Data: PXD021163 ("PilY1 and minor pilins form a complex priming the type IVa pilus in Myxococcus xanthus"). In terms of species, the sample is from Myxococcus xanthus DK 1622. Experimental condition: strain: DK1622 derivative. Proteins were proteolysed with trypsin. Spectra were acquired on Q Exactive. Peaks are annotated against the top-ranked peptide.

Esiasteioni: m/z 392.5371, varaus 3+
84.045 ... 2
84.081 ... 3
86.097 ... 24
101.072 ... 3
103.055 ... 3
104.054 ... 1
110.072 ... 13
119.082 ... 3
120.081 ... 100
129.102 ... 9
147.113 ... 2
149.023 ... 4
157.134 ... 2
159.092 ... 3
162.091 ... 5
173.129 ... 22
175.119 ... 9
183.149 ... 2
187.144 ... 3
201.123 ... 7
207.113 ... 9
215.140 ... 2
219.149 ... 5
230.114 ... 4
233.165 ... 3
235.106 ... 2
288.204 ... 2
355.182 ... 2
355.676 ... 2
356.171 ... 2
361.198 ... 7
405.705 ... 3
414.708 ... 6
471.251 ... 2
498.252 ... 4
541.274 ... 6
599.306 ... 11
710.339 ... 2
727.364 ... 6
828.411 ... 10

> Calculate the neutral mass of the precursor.
The neutral mass is 1174.589 Da, from (m/z − 1.00728) × 3.

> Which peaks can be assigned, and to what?
ion	m/z
imm Q-17	84.05
imm L/I	86.10
imm Q	101.07
imm H	110.07
imm F	120.08
imm W	159.09
int. SL-28	173.13
y(1)	175.12
int. LT-28	187.14
int. SL	201.12
a(2)	207.11
int. LT	215.14
int. TQ	230.11
b(2)	235.11
y(5)-18^2	355.18
y(2)	361.20
y(6)-18^2	405.71
y(6)^2	414.71
y(7)^2	471.25
y(4)	599.31
y(5)-17	710.34
y(5)	727.36
y(6)	828.41

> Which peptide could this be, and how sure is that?
FSLTQTHWR 0.99

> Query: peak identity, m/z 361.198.
The ion y(2) gives the peak at m/z 361.198; it corresponds to the last 2 residues (WR), charge 1+.

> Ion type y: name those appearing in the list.
y1, y2, y4, y5, y6 and y7.

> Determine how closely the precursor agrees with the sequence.
The theoretical value, m/z 392.5367, yields a relative error of +1.0 ppm.

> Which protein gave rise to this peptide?
Molybdopterin oxidoreductase, iron-sulfur binding subunit (MXAN_6079, Q1CZF9), residues 754 to 762.